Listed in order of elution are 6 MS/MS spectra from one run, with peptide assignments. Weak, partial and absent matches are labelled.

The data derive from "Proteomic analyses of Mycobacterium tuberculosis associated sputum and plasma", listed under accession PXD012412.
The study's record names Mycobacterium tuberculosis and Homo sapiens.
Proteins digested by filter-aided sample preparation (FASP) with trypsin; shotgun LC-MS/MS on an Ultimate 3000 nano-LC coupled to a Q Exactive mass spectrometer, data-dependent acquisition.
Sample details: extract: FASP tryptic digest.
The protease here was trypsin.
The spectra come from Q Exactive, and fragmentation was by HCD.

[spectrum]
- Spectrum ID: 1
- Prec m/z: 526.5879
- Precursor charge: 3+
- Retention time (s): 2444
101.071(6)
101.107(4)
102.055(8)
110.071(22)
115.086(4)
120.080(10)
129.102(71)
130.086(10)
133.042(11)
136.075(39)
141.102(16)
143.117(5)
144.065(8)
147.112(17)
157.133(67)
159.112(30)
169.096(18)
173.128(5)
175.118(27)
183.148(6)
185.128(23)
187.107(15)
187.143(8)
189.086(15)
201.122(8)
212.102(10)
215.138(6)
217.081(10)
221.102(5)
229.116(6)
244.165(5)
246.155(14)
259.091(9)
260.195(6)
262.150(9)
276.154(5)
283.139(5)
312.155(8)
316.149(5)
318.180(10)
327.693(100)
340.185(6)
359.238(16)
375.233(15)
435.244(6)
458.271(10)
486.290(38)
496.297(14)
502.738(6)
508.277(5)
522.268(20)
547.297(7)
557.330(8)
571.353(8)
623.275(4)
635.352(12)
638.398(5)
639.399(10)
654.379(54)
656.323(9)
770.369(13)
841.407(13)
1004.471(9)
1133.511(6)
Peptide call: TLQTEQEANTEGQK isolated at M+1
Certainty: 40%
Fragment annotation: 129.102 (y1-H2O), 147.112 (y1), 130.086 (y1-NH3), 1004.471 (y9), 187.143 (a2), 102.055 (immonium E), 101.071 (immonium Q), 502.738 (y9(2+)), 1133.511 (y10), 215.138 (b2), 101.107 (immonium K)

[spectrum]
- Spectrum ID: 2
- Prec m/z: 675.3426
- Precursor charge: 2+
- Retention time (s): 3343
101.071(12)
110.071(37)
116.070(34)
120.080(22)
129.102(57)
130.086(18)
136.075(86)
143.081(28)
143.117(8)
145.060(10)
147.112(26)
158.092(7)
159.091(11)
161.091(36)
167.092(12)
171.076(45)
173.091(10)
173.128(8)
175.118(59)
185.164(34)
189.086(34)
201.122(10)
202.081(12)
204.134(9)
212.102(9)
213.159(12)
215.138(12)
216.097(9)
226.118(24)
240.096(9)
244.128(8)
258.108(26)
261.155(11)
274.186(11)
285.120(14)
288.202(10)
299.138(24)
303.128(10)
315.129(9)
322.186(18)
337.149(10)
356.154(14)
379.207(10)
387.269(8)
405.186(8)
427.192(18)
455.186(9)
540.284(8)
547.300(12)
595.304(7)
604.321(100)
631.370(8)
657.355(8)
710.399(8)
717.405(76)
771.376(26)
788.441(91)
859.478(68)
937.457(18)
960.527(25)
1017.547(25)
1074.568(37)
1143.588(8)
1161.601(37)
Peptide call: ALH(+57.02)FAISEYNK
Certainty: 25%
Runners-up: ALHFAISE(+57.02)YNK (5%)
Localization is not certain.
Fragment annotation (best match): 136.075 (immonium Y), 129.102 (y1-H2O), 110.071 (immonium H), 147.112 (y1), 120.080 (immonium F), 130.086 (y1-NH3), 261.155 (y2), 379.207 (b3), 244.128 (y2-NH3), 710.399 (b6)

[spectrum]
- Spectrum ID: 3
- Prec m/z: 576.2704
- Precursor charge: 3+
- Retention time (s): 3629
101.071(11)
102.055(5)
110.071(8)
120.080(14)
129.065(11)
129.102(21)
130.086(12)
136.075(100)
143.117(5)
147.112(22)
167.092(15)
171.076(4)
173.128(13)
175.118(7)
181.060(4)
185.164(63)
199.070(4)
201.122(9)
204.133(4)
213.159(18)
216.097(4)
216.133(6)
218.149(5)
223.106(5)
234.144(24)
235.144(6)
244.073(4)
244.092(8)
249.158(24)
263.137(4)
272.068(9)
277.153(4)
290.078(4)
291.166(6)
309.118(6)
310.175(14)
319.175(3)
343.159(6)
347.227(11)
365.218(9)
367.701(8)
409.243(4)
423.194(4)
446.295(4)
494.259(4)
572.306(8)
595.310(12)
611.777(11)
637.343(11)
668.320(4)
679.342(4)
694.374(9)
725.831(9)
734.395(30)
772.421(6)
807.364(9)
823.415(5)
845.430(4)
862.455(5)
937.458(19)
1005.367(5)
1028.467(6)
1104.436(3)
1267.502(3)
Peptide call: LYDLH(+57.02)GDC(+57.02)SYVLSK
Certainty: 70%
Fragment annotation: 136.075 (immonium Y), 249.158 (a2), 234.144 (y2), 147.112 (y1), 129.102 (y1-H2O), 130.086 (y1-NH3), 347.227 (y3), 611.777 (y10(2+)), 725.831 (y12(2+)), 807.364 (y13(2+)), 110.071 (immonium H), 1028.467 (y9), 216.133 (y2-H2O), 668.320 (y11(2+)), 423.194 (internal DLH(+57.02)), 277.153 (b2), 446.295 (y4)

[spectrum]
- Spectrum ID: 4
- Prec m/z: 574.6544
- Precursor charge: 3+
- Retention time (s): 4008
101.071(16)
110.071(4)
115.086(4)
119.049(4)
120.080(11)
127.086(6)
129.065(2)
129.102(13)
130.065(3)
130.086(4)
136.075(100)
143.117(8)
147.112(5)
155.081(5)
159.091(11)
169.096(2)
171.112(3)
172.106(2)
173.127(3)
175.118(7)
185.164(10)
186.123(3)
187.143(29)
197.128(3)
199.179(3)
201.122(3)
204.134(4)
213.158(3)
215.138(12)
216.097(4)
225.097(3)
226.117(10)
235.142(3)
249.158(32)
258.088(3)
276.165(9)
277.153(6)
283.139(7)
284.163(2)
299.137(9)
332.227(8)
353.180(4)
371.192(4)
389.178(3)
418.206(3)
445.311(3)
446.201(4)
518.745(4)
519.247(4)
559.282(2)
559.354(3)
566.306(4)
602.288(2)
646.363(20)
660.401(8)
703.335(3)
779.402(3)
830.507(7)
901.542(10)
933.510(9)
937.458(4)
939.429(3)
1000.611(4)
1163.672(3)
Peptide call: YLGPQYVAGITNLK(+57.02)K
Certainty: 75%
Fragment annotation: 136.075 (immonium Y), 249.158 (a2), 187.143 (internal IT-CO), 646.363 (y11(2+)), 101.071 (immonium Q), 129.102 (y1-H2O), 215.138 (internal IT), 226.117 (internal PQ), 901.542 (y8), 660.401 (y5), 143.117 (internal LG-CO), 332.227 (y2), 283.139 (internal GPQ), 830.507 (y7), 277.153 (b2), 127.086 (internal GP-CO), 147.112 (y1), 155.081 (internal GP), 446.201 (internal GPQY), 1000.611 (y9), 216.097 (internal TN), 130.086 (y1-NH3), 389.178 (internal PQY), 171.112 (internal LG), 445.311 (y3), 559.354 (y4), 1163.672 (y10), 197.128 (internal IT-H2O), 559.282 (b5), 129.065 (internal AG)

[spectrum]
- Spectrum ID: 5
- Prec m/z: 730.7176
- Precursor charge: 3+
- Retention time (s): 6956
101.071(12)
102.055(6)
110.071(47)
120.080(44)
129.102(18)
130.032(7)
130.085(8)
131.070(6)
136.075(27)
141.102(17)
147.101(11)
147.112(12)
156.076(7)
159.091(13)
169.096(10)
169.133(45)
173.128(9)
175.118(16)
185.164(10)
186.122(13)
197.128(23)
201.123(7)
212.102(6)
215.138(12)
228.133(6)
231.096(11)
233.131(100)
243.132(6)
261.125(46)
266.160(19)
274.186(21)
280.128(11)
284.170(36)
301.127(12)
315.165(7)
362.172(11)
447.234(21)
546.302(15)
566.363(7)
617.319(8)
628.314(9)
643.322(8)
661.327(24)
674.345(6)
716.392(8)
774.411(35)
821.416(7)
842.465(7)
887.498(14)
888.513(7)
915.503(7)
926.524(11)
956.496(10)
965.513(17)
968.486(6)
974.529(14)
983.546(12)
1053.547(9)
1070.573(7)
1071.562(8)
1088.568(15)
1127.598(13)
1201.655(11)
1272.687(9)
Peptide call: M(+15.99)LTE(+57.02)LEKALNSIIDVYHK
Certainty: 25%
Runners-up: M(+15.99)LTELEK(+57.02)ALNSIIDVYHK (25%); M(+15.99)LTELE(+57.02)KALNSIIDVYHK (20%)
Localization is not certain.
Fragment annotation (best match): 233.131 (a2), 110.071 (immonium H), 261.125 (b2), 284.170 (y2), 774.411 (y6), 136.075 (immonium Y), 197.128 (b2-CH4SO), 447.234 (y3), 266.160 (y2-H2O), 129.102 (y1-H2O), 965.513 (y16(2+)), 1088.568 (y9), 546.302 (y4), 974.529 (y8), 887.498 (y7), 301.127 (internal YH), 215.138 (internal LT), 147.112 (y1), 362.172 (b3), 1201.655 (y10), 1272.687 (y11), 173.128 (internal SI-CO), 130.085 (y1-NH3), 315.165 (internal LNS), 201.123 (internal SI), 228.133 (internal LN), 102.055 (immonium E), 243.132 (internal LE)

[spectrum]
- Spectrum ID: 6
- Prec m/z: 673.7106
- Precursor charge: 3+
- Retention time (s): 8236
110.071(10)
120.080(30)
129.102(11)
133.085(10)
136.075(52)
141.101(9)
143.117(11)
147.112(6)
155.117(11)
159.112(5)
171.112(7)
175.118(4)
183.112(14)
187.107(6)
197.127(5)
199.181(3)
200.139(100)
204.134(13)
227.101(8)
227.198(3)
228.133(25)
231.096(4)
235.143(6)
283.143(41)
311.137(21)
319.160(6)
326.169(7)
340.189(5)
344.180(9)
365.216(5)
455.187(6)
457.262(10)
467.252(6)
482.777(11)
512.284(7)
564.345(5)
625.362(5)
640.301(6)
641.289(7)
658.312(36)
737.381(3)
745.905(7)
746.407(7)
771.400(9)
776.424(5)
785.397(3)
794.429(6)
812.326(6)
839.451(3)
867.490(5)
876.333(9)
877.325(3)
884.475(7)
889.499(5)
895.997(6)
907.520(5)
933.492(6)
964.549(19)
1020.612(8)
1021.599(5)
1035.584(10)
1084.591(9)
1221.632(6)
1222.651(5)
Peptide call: NILVSEDLVAKVSDFGLAK isolated at M+1
Certainty: 99%
Backbone bonds with an ion: 9 of 18; Protein match: Megakaryocyte-associated tyrosine-protein kinase (MATK, P42679); Protein positions: 357-375
Fragment annotation: 200.139 (a2), 120.080 (immonium F), 228.133 (b2), 964.549 (y9), 129.102 (y1-H2O), 482.777 (y9(2+)), 1035.584 (y10), 771.400 (b7), 746.407 (y14(2+)), 884.475 (b8), 895.997 (y17(2+)), 147.112 (y1), 737.381 (y7), 839.451 (y16(2+))